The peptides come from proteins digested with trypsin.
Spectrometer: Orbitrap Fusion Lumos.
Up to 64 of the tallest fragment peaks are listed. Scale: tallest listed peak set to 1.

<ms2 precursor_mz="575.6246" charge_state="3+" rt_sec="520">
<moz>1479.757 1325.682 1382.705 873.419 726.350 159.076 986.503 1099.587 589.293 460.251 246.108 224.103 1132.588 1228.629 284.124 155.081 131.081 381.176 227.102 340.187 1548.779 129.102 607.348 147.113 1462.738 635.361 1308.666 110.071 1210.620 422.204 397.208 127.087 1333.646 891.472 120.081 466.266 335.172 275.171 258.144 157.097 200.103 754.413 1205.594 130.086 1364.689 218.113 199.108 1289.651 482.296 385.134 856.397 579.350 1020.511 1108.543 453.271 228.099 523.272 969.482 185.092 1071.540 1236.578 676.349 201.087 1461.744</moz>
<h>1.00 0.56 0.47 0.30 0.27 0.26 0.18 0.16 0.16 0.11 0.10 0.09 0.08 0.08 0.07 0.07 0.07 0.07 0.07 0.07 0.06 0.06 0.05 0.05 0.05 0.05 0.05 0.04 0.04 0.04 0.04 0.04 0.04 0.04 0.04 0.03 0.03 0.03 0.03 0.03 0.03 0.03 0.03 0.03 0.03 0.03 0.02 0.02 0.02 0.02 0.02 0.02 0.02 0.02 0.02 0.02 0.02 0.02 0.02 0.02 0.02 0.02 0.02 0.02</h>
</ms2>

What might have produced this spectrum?
TGSPGPELLFHEGQQK
Certainty: 0.99

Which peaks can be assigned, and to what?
{"1479.76": "y13", "1325.68": "y11", "1382.71": "y12", "873.42": "y7", "726.35": "y6", "159.08": "b2", "986.50": "y8", "1099.59": "y9", "589.29": "y5", "460.25": "y4", "246.11": "b3", "1228.63": "y10", "284.12": "GPE internal", "155.08": "PG internal", "131.08": "a2", "381.18": "PGPE internal", "227.10": "PE internal", "340.19": "PEL internal", "1548.78": "y14-H2O", "129.10": "y1-H2O", "607.35": "PGPELL internal", "147.11": "y1", "1462.74": "y13-NH3", "1308.67": "y11-NH3", "110.07": "immonium H", "1210.62": "y10-H2O", "397.21": "GPEL internal", "127.09": "PG-CO internal", "120.08": "immonium F", "275.17": "y2", "258.14": "y2-NH3", "157.10": "SP-CO internal", "130.09": "y1-NH3", "1364.69": "y12-H2O", "218.11": "a3", "199.11": "PE-CO internal", "856.40": "y7-NH3", "453.27": "PELL internal", "228.10": "b3-H2O", "969.48": "y8-NH3", "185.09": "SP internal", "1461.74": "y13-H2O"}

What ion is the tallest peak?
The signal at m/z 1479.757 corresponds to y13, namely the last 13 residues (PGPELLFHEGQQK), charge 1+.